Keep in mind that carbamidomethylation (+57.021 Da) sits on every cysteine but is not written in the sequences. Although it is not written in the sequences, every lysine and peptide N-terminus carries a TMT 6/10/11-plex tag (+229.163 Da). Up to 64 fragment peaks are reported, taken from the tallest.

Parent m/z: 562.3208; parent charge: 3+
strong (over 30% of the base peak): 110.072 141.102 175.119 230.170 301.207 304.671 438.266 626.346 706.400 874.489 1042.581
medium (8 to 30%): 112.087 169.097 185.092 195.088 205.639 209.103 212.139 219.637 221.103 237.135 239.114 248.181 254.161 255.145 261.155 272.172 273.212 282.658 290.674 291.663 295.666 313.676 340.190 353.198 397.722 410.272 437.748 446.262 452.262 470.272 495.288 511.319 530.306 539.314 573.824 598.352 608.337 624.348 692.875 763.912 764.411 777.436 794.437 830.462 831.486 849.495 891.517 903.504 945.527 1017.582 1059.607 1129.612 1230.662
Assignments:
- 175.119: y1 +R
- 272.172: y2 +P
- 470.272: y4 +PT
- 891.517: y8
- 446.262: y8++
- 1059.607: y10 +PA
- 530.306: y10++
- 573.824: y11++ +S
- 624.348: y12++ +T
- 692.875: y13++ +H
- 301.207: b1 +A
- 438.266: b2 +H
- 219.637: b2++
- 539.314: b3 +T
- 626.346: b4 +S
- 313.676: b4++
- 794.437: b6 +PA
- 397.722: b6++
- 254.161: y2-H2O
- 255.145: y2-NH3
- 452.262: y4-H2O
- 706.400: y6-NH3
- 777.436: y7-NH3
- 874.489: y8-NH3
- 437.748: y8-NH3++
- 945.527: y9-NH3
- 1042.581: y10-NH3
- 1129.612: y11-NH3
- 1230.662: y12-NH3
- 261.155: b3-H2O++
- 304.671: b4-H2O++
- 353.198: b5-H2O++
- 273.212: a1
- 410.272: a2
- 511.319: a3
- 598.352: a4
- 141.102: internal-PA-CO
- 169.097: internal-PA
- 185.092: internal-SP
- 221.103: internal-HT-H2O
- 239.114: internal-HT
- 110.072: imm(H)
- 112.087: imm(R-NH3)
- 230.170: cleaved tag
Peptide: AHTSPAPAPRPTPR (very strong)
Precursor error: +2.0 ppm
Matched intensity: 81%
Source protein: Arf-GAP with Rho-GAP domain, ANK repeat and PH domain-containing protein 1 (ARAP1, Q96P48)

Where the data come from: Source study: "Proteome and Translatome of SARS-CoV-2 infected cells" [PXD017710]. Derived from Homo sapiens. The sample: run type: fraction series; material: cells; fraction: 8. Protein cleavage by trypsin. These are HCD spectra acquired on Q Exactive HF.